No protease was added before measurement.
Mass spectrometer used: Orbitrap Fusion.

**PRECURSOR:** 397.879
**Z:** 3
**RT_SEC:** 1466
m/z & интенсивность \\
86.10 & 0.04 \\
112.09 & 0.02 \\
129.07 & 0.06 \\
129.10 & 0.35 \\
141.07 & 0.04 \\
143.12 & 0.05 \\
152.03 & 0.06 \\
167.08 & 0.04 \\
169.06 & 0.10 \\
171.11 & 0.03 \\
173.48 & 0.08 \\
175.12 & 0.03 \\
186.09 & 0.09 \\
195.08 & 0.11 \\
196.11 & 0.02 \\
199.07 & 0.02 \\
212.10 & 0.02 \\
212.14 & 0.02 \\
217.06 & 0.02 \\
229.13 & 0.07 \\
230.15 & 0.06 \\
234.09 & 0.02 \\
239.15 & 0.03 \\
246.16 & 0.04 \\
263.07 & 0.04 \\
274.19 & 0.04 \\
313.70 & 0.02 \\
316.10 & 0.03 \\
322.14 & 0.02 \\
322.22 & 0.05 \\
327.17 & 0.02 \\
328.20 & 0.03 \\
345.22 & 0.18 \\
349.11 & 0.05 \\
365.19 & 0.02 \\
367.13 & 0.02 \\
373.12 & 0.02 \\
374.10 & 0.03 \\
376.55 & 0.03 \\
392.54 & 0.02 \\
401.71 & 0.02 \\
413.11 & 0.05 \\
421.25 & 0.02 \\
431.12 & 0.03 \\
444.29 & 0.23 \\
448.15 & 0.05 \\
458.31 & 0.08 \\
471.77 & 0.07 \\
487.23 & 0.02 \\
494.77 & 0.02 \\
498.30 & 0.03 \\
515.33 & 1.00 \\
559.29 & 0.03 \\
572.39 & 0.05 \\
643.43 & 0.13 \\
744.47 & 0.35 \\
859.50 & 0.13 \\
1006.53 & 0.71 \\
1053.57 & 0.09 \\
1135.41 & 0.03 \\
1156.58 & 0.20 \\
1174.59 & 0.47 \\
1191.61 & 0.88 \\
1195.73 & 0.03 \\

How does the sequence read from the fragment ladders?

For precursor m/z 397.879 and charge 3+: neutral mass 1190.615 Da.

y ladder, starting at 19.018 for water plus a proton, read from the C-terminus:
y2 246.16: +227.14 = a gap that could be A + R, or L/I + N, or Q + V
y3 345.22: +99.06 = V
y4 458.31: +113.09 = L/I
y5 515.33: +57.02 = G
y6 643.43: +128.10 = K
y7 744.47: +101.04 = T
y8 859.50: +115.03 = D
y9 1006.53: +147.03 = M(+15.99)
From the last y ion to the whole peptide (MH+): 185.09 = a gap that could be A + N, or G + Q

Start at 1.007 (a proton) and follow the b series from the N-terminus:
b2 186.09: +185.08 = a gap that could be A + N, or G + Q
b4 448.15: +262.06 = a gap that could be D + M(+15.99)

Putting the steps together: [185.08 Da]M(ox)DTKGLV[227.14 Da]. This is not a full sequence. Leu and Ile weigh the same, so both are written L.

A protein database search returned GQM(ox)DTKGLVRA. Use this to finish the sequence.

185.08: GQ, 185.080 by calculation
227.14: RA, 227.138 by calculation
Whole peptide: calculated 1190.608 Da, measured 1190.615.

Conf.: 0.99
Peak identities: 86.10 is immonium L/I; 112.09 is immonium R-NH3; 143.12 is int. GL-CO; 169.06 is b2-NH3+; 171.11 is int. GL; 186.09 is b2+; 212.14 is int. TK-H2O; 229.13 is y2-NH3+; 230.15 is int. TK; 246.16 is y2+; 263.07 is int. M(ox)D; 313.70 is y6-NH3++; 316.10 is b3-NH3+; 322.22 is y6++; 328.20 is y3-NH3+; 345.22 is y3+; 376.55 is p-CH4SO+++; 421.25 is y8-H2O++; 431.12 is b4-NH3+; 448.15 is b4+; 458.31 is y4+; 494.77 is y9-H2O++; 498.30 is y5-NH3+; 515.33 is y5+; 559.29 is y10-NH3++; 643.43 is y6+; 744.47 is y7+; 859.50 is y8+; 1006.53 is y9+; 1191.61 is p+